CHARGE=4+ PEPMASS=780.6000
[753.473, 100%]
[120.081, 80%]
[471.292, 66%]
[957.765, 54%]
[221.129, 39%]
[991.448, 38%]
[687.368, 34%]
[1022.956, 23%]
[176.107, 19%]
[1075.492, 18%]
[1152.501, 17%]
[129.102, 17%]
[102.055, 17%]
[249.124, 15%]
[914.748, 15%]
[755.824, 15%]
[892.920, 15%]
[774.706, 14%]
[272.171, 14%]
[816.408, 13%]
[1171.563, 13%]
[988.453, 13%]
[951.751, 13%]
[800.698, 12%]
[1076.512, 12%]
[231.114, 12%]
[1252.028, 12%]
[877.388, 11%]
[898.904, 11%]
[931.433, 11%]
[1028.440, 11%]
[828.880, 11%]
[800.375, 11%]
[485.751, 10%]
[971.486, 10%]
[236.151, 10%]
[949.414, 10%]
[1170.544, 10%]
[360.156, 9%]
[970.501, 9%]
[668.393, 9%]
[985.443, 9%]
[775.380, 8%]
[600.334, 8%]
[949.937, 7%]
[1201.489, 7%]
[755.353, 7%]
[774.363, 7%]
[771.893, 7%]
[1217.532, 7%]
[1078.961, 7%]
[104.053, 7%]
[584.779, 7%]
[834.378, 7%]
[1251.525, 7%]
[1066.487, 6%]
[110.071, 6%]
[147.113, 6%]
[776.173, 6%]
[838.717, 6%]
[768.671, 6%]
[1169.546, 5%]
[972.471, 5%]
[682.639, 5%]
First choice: FTELDDEREHRLDQMESGDESEPGGLK - confident
PTMs: none; Molecular formula: C128H199N37O52S; Theoretical neutral mass: 3118.3786 Da; Mass error: -2.5 ppm; Explained intensity: 61%; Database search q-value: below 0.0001; Source protein: DNA-directed RNA polymerase subunit beta (rpoB, B2UQY2); Organism: Akkermansia muciniphila; Neutral mass: 3118.371 Da
Peak assignments:
Imm-F	120.081
y5	471.292
y25+++	957.765
a2	221.129
y26+++	991.448
y7	687.368
b16++	1022.956
y11	1075.492
b19++	1152.501
y1-H2O	129.102
Imm-E	102.055
b2	249.124
y24+++	914.748
b14++	892.920
y8	816.408
y10	988.453
b2-H2O	231.114
b21-NH3++	1252.028
y9	931.433
b13++	828.880
y21+++	800.375
y5++	236.151
b15-H2O++	949.414
b3-H2O	360.156
y6	600.334
b15-NH3++	949.937
Imm-M	104.053
b21-H2O++	1251.525
b17++	1066.487
Imm-H	110.071
y1	147.113
y22+++	838.717
b19+++	768.671

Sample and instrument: Sampled organism(s): Akkermansia muciniphila ATCC BAA-835. Experimental condition: strain: MucT (ATCC BAA-835); material: cells; medium: basal medium; treatment: vehicle control; time: 12 h. The digest was prepared with trypsin. Fragmentation: HCD; instrument: Orbitrap Exploris 480.